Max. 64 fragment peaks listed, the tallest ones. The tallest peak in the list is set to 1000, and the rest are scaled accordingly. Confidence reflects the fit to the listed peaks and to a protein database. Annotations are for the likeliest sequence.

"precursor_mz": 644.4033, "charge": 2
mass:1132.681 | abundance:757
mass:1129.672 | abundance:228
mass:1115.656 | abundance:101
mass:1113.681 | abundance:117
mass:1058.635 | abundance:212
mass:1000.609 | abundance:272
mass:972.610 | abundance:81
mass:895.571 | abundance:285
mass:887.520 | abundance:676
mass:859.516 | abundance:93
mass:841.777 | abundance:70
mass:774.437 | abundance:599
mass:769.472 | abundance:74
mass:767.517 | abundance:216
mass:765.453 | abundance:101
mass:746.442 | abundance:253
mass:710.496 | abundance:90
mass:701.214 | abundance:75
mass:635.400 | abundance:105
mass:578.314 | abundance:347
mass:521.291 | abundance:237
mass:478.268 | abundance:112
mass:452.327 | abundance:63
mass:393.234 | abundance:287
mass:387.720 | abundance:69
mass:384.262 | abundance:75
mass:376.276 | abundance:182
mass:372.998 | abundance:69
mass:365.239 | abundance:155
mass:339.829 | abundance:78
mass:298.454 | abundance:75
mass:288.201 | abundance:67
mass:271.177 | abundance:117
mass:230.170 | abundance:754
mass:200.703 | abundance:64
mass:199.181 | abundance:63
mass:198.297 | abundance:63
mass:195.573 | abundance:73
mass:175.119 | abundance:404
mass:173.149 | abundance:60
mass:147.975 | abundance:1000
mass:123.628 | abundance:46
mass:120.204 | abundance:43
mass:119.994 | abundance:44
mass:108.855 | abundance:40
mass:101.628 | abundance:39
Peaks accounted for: 175.119 y1, 288.201 y2, 710.496 y6, 767.517 y7, 384.262 y7++, 895.571 y8, 393.234 b1, 521.291 b2, 578.314 b3, 774.437 b5, 887.520 b6, 1000.609 b7, 1113.681 b8, 271.177 y2-NH3, 365.239 a1, 746.442 a5, 972.610 a7, 635.400 p-H2O++, 230.170 tag ion
Peptide call: [TMT6plex]-YQGPVLLIR (99%)
Elemental formula: C58[13C]4H103N14[15N]O14 | Monoisotopic mass: 1286.7913 Da | Precursor error: +0.5 ppm | Explained intensity: 57% | Bonds covered: 7 of 8 | Protein: Phosphatidylserine lipase ABHD16A (ABHD16A, A0A8C0MGY6) | Neutral mass: 1286.792 Da

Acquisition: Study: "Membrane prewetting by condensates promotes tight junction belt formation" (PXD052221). The sample is from Canis lupus familiaris. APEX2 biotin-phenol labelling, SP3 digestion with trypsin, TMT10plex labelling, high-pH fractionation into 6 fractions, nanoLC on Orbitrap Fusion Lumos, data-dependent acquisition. Recorded for this sample: strain: MDCK-II. Digestion was done with trypsin. Instrument: Orbitrap Fusion Lumos.